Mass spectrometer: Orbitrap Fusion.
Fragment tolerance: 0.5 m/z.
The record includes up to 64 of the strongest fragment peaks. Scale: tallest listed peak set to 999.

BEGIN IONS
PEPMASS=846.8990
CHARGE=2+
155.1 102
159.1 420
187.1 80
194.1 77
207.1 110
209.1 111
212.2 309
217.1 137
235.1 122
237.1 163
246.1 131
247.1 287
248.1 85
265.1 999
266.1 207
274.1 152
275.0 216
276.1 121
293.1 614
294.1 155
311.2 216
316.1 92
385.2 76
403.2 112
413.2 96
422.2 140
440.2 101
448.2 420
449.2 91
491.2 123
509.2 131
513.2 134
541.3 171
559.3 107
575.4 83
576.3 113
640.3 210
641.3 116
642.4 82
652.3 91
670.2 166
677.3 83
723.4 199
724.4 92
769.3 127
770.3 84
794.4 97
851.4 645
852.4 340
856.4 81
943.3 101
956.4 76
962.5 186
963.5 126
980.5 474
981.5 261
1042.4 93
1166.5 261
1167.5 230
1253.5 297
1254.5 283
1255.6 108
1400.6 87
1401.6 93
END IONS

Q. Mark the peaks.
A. y1 +K[Label:13C(6)15N(2)] = 155.1, y2 +G = 212.2, y3 +V = 311.2, y4 +H = 448.2, y5 +Q = 576.3, y6 +F = 723.4, y7 +A = 794.4, y8 +G = 851.4, y9 +E = 980.5, y10 +W = 1166.5, y11 +S = 1253.5, y12 +F = 1400.6, b2 +EY = 293.1, b3 +F = 440.2, y2-H2O = 194.1, y5-NH3 = 559.3, y9-H2O = 962.5, b2-H2O = 275.0, b3-H2O = 422.2, b4-H2O = 509.2, a2 = 265.1, immonium W = 159.1, y4 iso1 = 449.2, y6 iso1 = 724.4, y8 iso1 = 852.4, y9 iso1 = 981.5, y10 iso1 = 1167.5, y11 iso1 = 1254.5, y12 iso1 = 1401.6

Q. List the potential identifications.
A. EYFSWEGAFQHVGK[Label:13C(6)15N(2)] (99%)

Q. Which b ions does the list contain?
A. b2 and b3.

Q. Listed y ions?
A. y1, y2, y3, y4, y5, y6, y7, y8, y9, y10, y11 and y12.

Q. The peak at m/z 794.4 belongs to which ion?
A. m/z 794.4 is assigned as y7, that is, the last 7 residues (AFQHVGK), charge 1+.

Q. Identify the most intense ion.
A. At m/z 265.1: a2, corresponding to the first 2 residues (EY), charge 1+, minus CO.